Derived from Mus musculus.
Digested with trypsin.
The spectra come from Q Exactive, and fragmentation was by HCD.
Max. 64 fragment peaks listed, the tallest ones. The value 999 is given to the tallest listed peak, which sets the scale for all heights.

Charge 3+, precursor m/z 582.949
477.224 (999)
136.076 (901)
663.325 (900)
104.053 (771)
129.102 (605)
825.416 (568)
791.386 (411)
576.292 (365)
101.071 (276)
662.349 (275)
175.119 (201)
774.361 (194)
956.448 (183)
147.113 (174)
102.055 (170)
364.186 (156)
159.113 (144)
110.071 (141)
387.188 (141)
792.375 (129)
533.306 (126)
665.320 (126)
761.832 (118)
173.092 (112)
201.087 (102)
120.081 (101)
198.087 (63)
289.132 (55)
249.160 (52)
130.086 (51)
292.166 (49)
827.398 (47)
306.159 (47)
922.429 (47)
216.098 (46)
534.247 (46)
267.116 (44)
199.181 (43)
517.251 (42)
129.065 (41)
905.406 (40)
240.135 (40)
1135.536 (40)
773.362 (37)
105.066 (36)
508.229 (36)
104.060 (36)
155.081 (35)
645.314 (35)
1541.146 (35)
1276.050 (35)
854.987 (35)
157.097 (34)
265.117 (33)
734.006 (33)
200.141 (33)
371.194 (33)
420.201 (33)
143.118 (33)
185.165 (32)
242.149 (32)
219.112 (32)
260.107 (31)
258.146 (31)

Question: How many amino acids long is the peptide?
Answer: Its length is 15 residues.

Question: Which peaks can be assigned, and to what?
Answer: 101.071: imm. Q | 102.055: imm. E | 104.053: imm. M | 129.065: GA internal | 129.102: VG-CO internal | 136.076: imm. Y | 157.097: VG internal | 173.092: AE-CO internal | 175.119: y1 | 198.087: QS-H2O internal | 201.087: AE internal | 216.098: QS internal | 242.149: LGA internal | 260.107: MQ internal | 289.132: y2-NH3 | 292.166: b2 | 306.159: y2 | 371.194: LGAE internal | 387.188: y7-H2O++ | 420.201: y3 | 477.224: y4 | 533.306: b5 | 534.247: b9-NH3++ | 576.292: y5 | 645.314: b6-NH3 | 662.349: b6 | 663.325: y6 | 773.362: y7-H2O | 774.361: y7-NH3 | 791.386: y7 | 825.416: b7 | 905.406: y8-NH3 | 922.429: y8 | 956.448: b8

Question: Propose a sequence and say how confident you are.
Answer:
* KYLGAEYMQSVGNMR 99%

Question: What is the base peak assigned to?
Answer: The signal at m/z 477.224 is annotated y4: the last 4 residues (GNMR), charge 1+.

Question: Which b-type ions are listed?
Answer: b2, b5, b6, b7 and b8.

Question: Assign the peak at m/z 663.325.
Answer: m/z 663.325 is identified as y6, representing the last 6 residues (SVGNMR), charge 1+.

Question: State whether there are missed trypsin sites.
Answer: After K1; 1 in total.